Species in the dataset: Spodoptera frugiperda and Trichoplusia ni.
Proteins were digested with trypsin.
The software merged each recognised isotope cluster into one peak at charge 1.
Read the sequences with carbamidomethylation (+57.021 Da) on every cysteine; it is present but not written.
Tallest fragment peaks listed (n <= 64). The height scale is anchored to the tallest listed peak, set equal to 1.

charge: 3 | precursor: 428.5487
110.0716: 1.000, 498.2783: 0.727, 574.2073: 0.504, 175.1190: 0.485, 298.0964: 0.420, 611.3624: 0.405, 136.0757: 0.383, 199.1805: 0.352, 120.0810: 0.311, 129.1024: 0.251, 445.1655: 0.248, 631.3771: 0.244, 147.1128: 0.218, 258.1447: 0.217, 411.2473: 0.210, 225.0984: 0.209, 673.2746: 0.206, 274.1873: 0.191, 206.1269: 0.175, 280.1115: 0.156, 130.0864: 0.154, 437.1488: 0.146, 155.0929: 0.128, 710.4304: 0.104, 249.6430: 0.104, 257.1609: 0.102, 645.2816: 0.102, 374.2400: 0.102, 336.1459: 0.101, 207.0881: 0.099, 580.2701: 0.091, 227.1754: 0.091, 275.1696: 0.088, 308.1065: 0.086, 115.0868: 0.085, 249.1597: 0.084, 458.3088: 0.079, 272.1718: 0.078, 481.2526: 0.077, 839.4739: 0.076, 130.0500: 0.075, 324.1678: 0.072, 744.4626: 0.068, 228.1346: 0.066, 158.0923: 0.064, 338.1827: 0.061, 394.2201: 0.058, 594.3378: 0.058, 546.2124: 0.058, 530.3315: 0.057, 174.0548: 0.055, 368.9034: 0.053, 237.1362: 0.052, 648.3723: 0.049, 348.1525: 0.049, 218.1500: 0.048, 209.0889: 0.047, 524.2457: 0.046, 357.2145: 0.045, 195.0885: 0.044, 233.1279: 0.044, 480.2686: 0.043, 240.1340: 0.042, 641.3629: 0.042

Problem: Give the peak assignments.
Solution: 175.12 -> y1; 274.19 -> y2; 411.25 -> y3; 206.13 -> y3^2; 498.28 -> y4; 249.64 -> y4^2; 611.36 -> y5; 710.43 -> y6; 839.47 -> y7; 298.10 -> b2; 445.17 -> b3; 574.21 -> b4; 673.27 -> b5; 158.09 -> y1-NH3; 257.16 -> y2-NH3; 394.22 -> y3-NH3; 480.27 -> y4-H2O; 481.25 -> y4-NH3; 594.34 -> y5-NH3; 546.21 -> a4; 645.28 -> a5; 207.09 -> internal SH-H2O; 225.10 -> internal SH; 237.14 -> internal HV; 280.11 -> internal CF-CO; 308.11 -> internal CF; 324.17 -> internal SHV; 338.18 -> internal LSH; 437.15 -> internal CFE; 110.07 -> imm. H; 120.08 -> imm. F

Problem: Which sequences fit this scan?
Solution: HCFEVLSHVR [99%]